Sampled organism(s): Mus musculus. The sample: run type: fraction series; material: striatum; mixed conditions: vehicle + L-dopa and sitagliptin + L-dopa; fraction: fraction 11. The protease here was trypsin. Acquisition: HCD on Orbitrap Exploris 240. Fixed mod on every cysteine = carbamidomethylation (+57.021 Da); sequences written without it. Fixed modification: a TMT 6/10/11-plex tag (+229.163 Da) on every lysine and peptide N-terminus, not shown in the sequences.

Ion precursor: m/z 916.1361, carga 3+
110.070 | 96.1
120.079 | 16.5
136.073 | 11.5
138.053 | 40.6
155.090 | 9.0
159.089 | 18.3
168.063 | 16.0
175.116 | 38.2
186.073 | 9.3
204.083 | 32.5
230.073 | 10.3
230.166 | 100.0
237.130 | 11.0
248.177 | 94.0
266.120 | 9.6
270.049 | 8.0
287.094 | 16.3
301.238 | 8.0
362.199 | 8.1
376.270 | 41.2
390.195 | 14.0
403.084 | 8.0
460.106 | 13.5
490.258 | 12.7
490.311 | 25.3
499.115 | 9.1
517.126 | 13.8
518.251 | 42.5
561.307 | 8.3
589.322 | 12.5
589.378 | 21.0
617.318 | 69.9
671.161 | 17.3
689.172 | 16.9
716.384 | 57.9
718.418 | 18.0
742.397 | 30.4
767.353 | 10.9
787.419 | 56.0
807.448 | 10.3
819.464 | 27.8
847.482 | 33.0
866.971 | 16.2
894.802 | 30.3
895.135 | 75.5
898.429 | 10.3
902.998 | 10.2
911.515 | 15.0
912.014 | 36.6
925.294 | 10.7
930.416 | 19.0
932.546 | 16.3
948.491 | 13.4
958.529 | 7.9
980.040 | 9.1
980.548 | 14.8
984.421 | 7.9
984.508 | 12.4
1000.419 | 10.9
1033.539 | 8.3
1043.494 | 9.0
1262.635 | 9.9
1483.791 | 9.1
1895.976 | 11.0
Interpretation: CGAVVAPISDM(+15.99)KLYASAFSER (very likely)
Chemical formula: C115[13C]8H198N28[15N]2O36S2 | Precursor error: -13.5 ppm | Share of listed intensity explained: 41% | Bonds covered: 9 of 20 | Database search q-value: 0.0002 | Protein match: Inactive dipeptidyl peptidase 10 (Dpp10, Q6NXK7) | Residues: 671-691 | Species: Mus musculus | Observed mass: 2745.386 Da | Residues whose order the peaks leave open: G2-A3, P7-K12, A15-E20
Peak identities:
| m/z | ion |
|---|---|
| 175.116 | y1 |
| 767.353 | y7 |
| 930.416 | y8 |
| 1043.494 | y9 |
| 390.195 | b1 |
| 518.251 | b3 |
| 617.318 | b4 |
| 716.384 | b5 |
| 787.419 | b6 |
| 1483.791 | y11-CH4SO |
| 1895.976 | y15-CH4SO |
| 362.199 | a1 |
| 490.258 | a3 |
| 589.322 | a4 |
| 894.802 | prec-CH4SO+++ |
| 120.079 | F immonium |
| 136.073 | Y immonium |
| 230.166 | whole tag |
| 895.135 | prec-CH4SO+++ M+1 |